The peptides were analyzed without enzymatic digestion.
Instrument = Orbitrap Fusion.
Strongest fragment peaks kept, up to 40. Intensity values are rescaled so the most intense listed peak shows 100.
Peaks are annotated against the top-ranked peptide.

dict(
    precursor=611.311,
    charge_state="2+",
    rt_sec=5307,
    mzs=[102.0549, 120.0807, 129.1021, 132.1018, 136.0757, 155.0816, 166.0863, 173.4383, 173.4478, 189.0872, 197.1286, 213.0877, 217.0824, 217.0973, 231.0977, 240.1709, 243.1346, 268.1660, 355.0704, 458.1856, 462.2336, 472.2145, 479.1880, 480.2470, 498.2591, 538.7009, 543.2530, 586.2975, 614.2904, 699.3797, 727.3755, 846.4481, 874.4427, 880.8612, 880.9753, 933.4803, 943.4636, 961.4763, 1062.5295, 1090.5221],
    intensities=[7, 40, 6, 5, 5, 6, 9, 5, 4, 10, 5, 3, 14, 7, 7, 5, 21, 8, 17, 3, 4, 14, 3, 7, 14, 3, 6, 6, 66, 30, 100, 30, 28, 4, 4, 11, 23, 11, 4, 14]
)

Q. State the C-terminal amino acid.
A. It is leucine or isoleucine (L/I).

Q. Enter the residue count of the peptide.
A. Its length is 11 residues.

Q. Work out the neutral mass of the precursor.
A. First m/z − 1.00728, then × 2: 1220.607 Da.

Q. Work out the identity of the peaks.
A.
132.10  y1
472.21  b4
543.25  b5
614.29  b6
727.38  b7
874.44  b8
961.48  b9
1090.52  b10
243.13  y2-H2O
943.46  b9-H2O
586.30  a6
699.38  a7
846.45  a8
933.48  a9
1062.53  a10
189.09  int(SE-CO)
217.08  int(SE)
102.05  Imm-E
120.08  Imm-F

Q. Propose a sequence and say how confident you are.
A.
1. READAALFSEL: high, 99%

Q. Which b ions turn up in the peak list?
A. b4, b5, b6, b7, b8, b9 and b10.